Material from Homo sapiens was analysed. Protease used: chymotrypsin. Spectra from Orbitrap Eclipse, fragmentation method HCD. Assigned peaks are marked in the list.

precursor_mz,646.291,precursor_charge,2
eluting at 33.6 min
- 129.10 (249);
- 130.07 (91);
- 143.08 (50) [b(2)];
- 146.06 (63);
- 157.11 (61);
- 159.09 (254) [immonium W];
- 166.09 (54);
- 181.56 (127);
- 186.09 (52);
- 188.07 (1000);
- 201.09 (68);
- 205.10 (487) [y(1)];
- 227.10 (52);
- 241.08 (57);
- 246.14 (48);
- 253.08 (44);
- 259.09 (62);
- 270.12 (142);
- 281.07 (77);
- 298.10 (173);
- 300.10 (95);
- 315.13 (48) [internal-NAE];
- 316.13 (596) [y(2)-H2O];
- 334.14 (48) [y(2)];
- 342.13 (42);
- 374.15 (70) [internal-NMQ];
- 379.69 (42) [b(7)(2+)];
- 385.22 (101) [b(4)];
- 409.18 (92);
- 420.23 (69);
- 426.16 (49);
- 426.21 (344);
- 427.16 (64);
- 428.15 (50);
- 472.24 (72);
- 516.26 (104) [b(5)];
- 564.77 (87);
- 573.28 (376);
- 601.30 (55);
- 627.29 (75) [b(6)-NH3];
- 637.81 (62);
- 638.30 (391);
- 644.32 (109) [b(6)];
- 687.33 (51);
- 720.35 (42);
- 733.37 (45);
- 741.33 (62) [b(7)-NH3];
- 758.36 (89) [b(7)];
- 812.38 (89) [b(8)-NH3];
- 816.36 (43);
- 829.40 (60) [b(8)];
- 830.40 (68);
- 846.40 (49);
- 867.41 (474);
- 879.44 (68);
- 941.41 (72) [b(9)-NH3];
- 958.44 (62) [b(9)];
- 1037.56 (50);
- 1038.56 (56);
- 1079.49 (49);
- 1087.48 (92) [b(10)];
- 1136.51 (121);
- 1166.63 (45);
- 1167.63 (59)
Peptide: AAKNMQNAEEW
ID confidence: 99%
Runners-up: none
Formula: C54H82N16O19S
Theoretical neutral mass: 1290.5663 Da
Bonds covered: 8 of 10
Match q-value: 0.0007
Organism: Homo sapiens
Observed mass: 1290.567 Da
Probably co-isolated: RGPDGLSRGC(+57.02)AF (2+, m/z 646.81): 166.09 [y(1)], 426.21 [b(4)], 867.41 [y(8)], 1079.49 [y(10)], 1136.51 [y(11)]